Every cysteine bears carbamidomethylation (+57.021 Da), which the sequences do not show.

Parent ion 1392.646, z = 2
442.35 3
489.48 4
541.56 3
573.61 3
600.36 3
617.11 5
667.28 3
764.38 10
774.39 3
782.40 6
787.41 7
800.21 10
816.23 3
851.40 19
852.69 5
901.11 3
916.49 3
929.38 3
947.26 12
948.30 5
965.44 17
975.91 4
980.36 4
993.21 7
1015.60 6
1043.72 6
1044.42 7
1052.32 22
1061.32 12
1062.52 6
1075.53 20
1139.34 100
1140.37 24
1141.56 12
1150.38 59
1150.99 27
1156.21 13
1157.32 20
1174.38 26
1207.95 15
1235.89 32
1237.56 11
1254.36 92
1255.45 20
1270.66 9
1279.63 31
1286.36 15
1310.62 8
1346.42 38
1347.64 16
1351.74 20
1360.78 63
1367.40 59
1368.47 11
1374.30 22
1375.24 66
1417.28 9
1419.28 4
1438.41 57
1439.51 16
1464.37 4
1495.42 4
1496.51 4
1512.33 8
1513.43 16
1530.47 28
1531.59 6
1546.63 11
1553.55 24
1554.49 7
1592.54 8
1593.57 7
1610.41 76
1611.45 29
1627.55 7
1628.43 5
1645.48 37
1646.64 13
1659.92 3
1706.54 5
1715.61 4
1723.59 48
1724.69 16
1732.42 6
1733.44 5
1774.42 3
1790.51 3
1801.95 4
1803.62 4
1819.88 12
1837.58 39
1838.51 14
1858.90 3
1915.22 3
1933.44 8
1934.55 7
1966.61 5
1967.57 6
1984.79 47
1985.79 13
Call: LLE[Methyl]DGE[Methyl]DFNLGDALDSSNSM[Oxidation]QTIQK, probability 0.65 or LLE[Methyl]D[Methyl]GEDFNLGDALDSSNSM[Oxidation]QTIQK, probability 0.10 or LLE[Methyl]DGED[Methyl]FNLGDALDSSNSM[Oxidation]QTIQK, probability 0.05 or other, probability 0.20
Protein match: Keratin, type I cytoskeletal 18 (KRT18, P05783); Protein positions: 383-407; Taxon: Homo sapiens; Neutral mass: 2783.277 Da
Peak assignments (first sequence):
1139.34  y_10
1254.36  y_11
1610.41  y_15
1150.38  y_21++
1367.40  y_12
1438.41  y_13
1723.59  y_16
1984.79  y_18
1837.58  y_17
1346.42  b_12
1645.48  b_15
1279.63  y_23++
1611.45  y_15 13C
1530.47  b_14
1174.38  b_10
1140.37  y_10 13C
1553.55  y_14
1052.32  y_9
1157.32  b_10-NH3
1255.45  y_11 13C
851.40  y_7
965.44  y_8
1513.43  b_14-NH3
1724.69  y_16 13C
1439.51  y_13 13C
1207.95  y_22++
1838.51  y_17 13C
1646.64  b_15 13C
1156.21  b_10-H2O
1985.79  y_18 13C
947.26  b_8
1061.32  b_9
1368.47  y_12 13C
800.21  b_7
764.38  y_6
1592.54  y_15-H2O
1554.49  y_14 13C
1627.55  b_15-H2O
1967.57  y_18-H2O 13C
1531.59  b_14 13C
1062.52  b_9 13C
1706.54  y_16-NH3
617.11  y_5
1966.61  y_18-H2O
1715.61  b_16-NH3

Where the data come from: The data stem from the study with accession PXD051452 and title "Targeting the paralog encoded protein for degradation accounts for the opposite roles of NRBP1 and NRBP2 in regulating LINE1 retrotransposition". The specimen is from Homo sapiens. Conditions of this sample: strain: MCF-7; material: cells; extract: immunoprecipitate, in-gel trypsin digest. The sample was digested using trypsin. Expect fragment mass errors of up to 0.5 m/z.